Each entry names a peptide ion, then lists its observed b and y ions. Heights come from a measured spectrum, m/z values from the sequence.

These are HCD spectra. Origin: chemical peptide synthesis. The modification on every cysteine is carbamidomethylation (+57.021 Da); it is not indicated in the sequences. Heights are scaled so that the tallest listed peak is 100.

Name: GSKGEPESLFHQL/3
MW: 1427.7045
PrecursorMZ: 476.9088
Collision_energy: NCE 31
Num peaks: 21
132.1019 4 y1
145.0608 5 b2
230.1135 2 b5^2+
260.1605 16 y2
273.1557 5 b3
278.6399 23 b6^2+
330.1772 6 b4
343.1612 11 b7^2+
386.6772 5 b8^2+
397.2194 43 y3
459.2198 100 b5
485.7533 3 y8^2+
544.2878 57 y4
556.2725 22 b6
649.3122 1 b12^2+
657.3719 18 y5
685.3151 23 b7
744.4039 48 y6
772.3472 13 b8
873.4465 3 y7
885.4312 1 b9

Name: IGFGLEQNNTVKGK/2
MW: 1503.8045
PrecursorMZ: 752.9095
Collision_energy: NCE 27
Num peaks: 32
147.1128 6 y1
171.1128 11 b2
204.1343 65 y2
318.1812 8 b3
332.2292 51 y3
375.2027 30 b4
431.2976 14 y4
444.7485 1 y8^2+
488.2867 12 b5
509.2698 3 y9^2+
532.3453 10 y5
565.8118 9 y10^2+
594.3226 57 y11^2+
617.3293 9 b6
646.3882 11 y6
667.8568 94 y12^2+
679.8568 4 b13^2+
696.3675 100 y13^2+
745.3879 7 b7
760.4312 28 y7
859.4308 4 b8
888.4897 41 y8
973.4738 4 b9
1017.5323 69 y9
1074.5215 5 b10
1130.6165 16 y10
1173.5898 13 b11
1187.6378 31 y11
1301.6848 11 b12
1334.7063 4 y12
1358.7063 2 b13
1391.7278 7 y13

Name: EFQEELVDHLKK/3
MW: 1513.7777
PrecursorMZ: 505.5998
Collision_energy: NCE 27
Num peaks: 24
147.1128 15 y1
263.1790 6 y4^2+
275.2078 8 y2
277.1183 6 b2
320.6925 8 y5^2+
370.2267 20 y6^2+
388.2918 4 y3
405.1768 2 b3
426.7687 36 y7^2+
491.2900 43 y8^2+
525.3508 17 y4
534.2195 1 b4
555.8113 100 y9^2+
564.2538 1 b9^2+
619.8406 49 y10^2+
640.3777 22 y5
663.2620 1 b5
684.8433 1 b11^2+
693.3748 7 y11^2+
739.4461 15 y6
776.3461 1 b6
852.5302 8 y7
981.5728 3 y8
1110.6154 1 y9

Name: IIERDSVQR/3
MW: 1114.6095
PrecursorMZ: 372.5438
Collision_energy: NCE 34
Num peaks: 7
175.1190 51 y1
303.1775 8 y2
380.7067 18 y6^2+
445.2279 51 y7^2+
489.2780 18 y4
501.7700 100 y8^2+
604.3049 12 y5

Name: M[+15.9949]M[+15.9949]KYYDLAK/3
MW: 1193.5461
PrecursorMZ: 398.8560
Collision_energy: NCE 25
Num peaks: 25
147.1128 36 y1
166.1206 7 y3^2+
212.0902 1 b3^2+
218.1499 51 y2
223.6341 5 y4^2+
293.6218 2 b4^2+
295.0781 6 b2
305.1658 6 y5^2+
331.2340 56 y3
375.1535 1 b5^2+
386.6974 5 y6^2+
423.1730 8 b3
432.6670 9 b6^2+
446.2609 100 y4
450.7449 17 y7^2+
489.2090 4 b7^2+
524.2626 17 y8^2+
524.7275 1 b8^2+
586.2364 16 b4
609.3243 38 y5
749.2997 2 b5
772.3876 13 y6
864.3267 6 b6
900.4825 1 y7
977.4107 1 b7

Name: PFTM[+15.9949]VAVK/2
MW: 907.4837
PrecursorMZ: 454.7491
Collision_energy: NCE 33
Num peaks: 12
147.1128 100 y1
245.1284 22 b2
246.1812 23 y2
317.2183 25 y3
346.1761 11 b3
416.2867 11 y4
493.2115 16 b4
563.3221 8 y5
592.2800 33 b5
663.3171 17 b6
664.3698 55 y6
811.4382 54 y7

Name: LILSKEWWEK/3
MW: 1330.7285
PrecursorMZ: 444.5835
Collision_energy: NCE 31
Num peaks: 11
147.1128 56 y1
227.1754 31 b2
276.1554 15 y2
453.2294 38 y6^2+
496.7455 61 y7^2+
553.2875 100 y8^2+
609.8295 28 y9^2+
648.3140 18 y4
777.3566 39 y5
905.4516 24 y6
992.4836 56 y7

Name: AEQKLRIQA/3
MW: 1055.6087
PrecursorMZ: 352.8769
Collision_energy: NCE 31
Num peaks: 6
201.0870 100 b2
363.7165 45 b6^2+
420.2585 25 b7^2+
487.2987 42 y4
600.3828 64 y5
728.4777 36 y6

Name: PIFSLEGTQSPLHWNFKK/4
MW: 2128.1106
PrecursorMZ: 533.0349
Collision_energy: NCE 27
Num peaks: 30
147.1128 12 y1
211.1441 28 b2
275.2078 4 y2
357.2029 2 y8^3+
358.2125 17 b3
386.2136 3 y9^3+
422.2762 2 y3
428.8998 5 y10^3+
430.2323 7 y6^2+
445.2445 53 b4
462.5823 7 y11^3+
481.5895 3 y12^3+
486.7743 2 y7^2+
535.3007 43 y8^2+
536.3191 12 y4
558.3286 34 b5
578.8167 100 y9^2+
642.8460 46 y10^2+
661.6756 3 b17^3+
687.3712 18 b6
693.3699 19 y11^2+
704.3670 7 b13^2+
721.8806 95 y12^2+
722.3984 83 y5
744.3926 11 b7
786.4019 18 y13^2+
845.4404 3 b8
859.4573 5 y6
1069.5941 6 y8
1156.6262 2 y9

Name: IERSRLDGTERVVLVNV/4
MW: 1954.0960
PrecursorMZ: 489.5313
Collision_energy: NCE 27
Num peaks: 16
118.0863 8 y1
232.1292 4 y2
243.1339 1 b2
321.6877 1 b5^2+
399.2350 1 b3
435.7432 7 b7^2+
438.5689 1 b11^3+
464.2847 1 y8^2+
504.6145 19 b13^3+
542.3091 100 b14^3+
543.3193 3 y10^2+
575.3320 55 b15^3+
613.3463 85 b16^3+
614.6779 1 y16^3+
756.4181 1 b13^2+
862.4943 1 b15^2+

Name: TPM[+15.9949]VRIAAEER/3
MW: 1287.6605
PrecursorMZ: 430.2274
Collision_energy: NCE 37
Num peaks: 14
175.1190 64 y1
199.1077 6 b2
301.1600 5 b5^2+
304.1616 100 y2
422.7354 9 y7^2+
433.2041 14 y3
472.2696 75 y8^2+
504.2412 31 y4
545.7873 32 y9^2+
575.2784 40 y5
594.3137 8 y10^2+
601.3126 11 b5
688.3624 34 y6
785.4338 2 b7

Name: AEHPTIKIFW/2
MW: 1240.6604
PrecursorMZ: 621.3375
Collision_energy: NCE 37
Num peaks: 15
201.0870 6 b2
205.0972 72 y1
338.1459 100 b3
352.1656 51 y2
445.7584 4 b8^2+
452.7682 5 y7^2+
519.2925 3 b9^2+
521.2977 3 y8^2+
536.2463 17 b5
593.3446 12 y4
649.3304 25 b6
777.4254 19 b7
890.5094 6 b8
904.5291 13 y7
1037.5779 2 b9